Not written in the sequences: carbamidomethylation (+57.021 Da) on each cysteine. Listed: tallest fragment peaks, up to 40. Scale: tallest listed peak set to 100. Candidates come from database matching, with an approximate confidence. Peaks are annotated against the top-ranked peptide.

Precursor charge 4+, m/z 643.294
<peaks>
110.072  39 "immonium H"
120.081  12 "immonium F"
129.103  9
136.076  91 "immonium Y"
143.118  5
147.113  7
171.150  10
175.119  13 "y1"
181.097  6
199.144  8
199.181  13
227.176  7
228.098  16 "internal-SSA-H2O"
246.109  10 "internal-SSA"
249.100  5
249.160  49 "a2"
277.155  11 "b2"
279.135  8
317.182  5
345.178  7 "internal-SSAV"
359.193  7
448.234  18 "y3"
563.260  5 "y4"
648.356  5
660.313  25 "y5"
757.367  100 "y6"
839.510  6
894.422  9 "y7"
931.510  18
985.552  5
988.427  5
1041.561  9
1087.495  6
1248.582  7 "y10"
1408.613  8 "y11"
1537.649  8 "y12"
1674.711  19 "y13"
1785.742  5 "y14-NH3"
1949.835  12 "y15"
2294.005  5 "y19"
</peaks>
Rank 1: LYSSAVFQHECPEQHPPDLCR
Confidence: 99%
Calculated monoisotopic mass: 2569.1478 Da
Share of listed intensity explained: 77%
Backbone bonds with an ion: 12 of 20
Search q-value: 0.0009
Stretches of unproven order: L1-Y2, S3-V6, F7-Q8, P12-Q14, L19-C20

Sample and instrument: The study's record names Spodoptera frugiperda and Trichoplusia ni. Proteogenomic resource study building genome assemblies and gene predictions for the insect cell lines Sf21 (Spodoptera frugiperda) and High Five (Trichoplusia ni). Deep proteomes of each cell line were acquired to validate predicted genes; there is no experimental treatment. Conditions of this sample: strain: Sf21; material: cells; extract: tryptic peptides, high pH reversed-phase prefractionated; method: MaxQuant Andromeda peak list, HCD FTMS. The digesting enzyme was trypsin. Multiply charged fragments may be listed at their singly charged m/z, since the data were charge-deconvoluted.